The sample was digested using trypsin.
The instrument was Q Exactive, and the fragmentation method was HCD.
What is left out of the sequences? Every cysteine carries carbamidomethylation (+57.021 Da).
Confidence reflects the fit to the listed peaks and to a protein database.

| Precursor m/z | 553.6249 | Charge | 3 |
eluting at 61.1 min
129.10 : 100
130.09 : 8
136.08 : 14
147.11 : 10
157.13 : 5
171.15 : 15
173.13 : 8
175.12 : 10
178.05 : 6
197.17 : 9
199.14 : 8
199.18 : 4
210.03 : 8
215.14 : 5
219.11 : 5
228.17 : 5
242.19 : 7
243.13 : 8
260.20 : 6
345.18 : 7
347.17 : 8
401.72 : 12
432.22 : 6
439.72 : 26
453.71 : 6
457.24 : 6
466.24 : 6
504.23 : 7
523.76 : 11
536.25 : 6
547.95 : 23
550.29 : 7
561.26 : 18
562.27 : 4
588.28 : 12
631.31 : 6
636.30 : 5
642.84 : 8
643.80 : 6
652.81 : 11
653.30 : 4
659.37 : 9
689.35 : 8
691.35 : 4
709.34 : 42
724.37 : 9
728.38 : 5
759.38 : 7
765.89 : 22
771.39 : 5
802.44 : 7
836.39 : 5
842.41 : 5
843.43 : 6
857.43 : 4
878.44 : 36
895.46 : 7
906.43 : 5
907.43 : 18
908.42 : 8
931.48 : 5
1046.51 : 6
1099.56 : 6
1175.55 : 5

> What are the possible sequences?
KILEEN(deam)ELKEQER
Match probability: 99%

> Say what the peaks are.
y1 +R 175.12, y3 +QE 432.22, y4 +E 561.26, y5 +K 689.35, y5^2+ 345.18, y6 +L 802.44, y6^2+ 401.72, y7 +E 931.48, y7^2+ 466.24, y8 +N(deam) 1046.51, y8^2+ 523.76, y9 +E 1175.55, y9^2+ 588.28, y10^2+ +E 652.81, y11^2+ +L 709.34, y12^2+ +I 765.89, b2 +KI 242.19, b6 728.38, b7 +E 857.43, y7-H2O^2+ 457.24, y10-H2O^2+ 643.80, p-NH3^3+ 547.95